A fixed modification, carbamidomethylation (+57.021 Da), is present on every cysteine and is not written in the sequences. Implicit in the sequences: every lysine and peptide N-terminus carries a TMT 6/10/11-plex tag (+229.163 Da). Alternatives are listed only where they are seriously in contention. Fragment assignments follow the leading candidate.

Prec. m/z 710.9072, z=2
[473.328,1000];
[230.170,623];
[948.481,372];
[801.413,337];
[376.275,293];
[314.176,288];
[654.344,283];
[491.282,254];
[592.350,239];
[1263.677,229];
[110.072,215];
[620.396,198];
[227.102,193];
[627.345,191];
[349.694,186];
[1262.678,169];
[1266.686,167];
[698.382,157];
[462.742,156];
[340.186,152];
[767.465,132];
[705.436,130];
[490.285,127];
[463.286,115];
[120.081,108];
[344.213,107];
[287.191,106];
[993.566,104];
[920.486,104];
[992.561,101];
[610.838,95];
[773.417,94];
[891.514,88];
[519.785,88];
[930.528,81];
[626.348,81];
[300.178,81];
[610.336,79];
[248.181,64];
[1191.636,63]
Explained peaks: y1 376.275 | y2 473.328 | y3 620.396 | y4 767.465 | y5 930.528 | b1 287.191 | b2 344.213 | b3 491.282 | b4 654.344 | b5 801.413 | b6 948.481 | a3 463.286 | a4 626.348 | a5 773.417 | a6 920.486 | immonium F 120.081 | tag ion 230.170
Likeliest peptide: GGFYFFPK
Match confidence: 99%
PTMs: only the fixed ones | Elemental formula: C67[13C]8H103N11[15N]2O14 | Theoretical neutral mass: 1419.7957 Da | Mass error: +2.9 ppm | Cleavages seen: 7 of 7 | Measured neutral mass: 1419.800 Da

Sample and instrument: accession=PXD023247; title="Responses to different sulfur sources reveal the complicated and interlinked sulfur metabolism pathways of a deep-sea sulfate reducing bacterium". The sample was sourced from Oceanidesulfovibrio marinus. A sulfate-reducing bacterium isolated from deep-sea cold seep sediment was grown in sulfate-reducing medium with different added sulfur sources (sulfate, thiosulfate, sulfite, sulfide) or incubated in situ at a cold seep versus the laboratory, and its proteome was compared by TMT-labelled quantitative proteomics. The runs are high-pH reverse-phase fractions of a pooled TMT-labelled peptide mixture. Recorded for this sample: run type: fraction series; strain: CS1; material: cells. The proteins underwent trypsin digestion. Instrument used: Q Exactive Plus. Fragmentation used: HCD.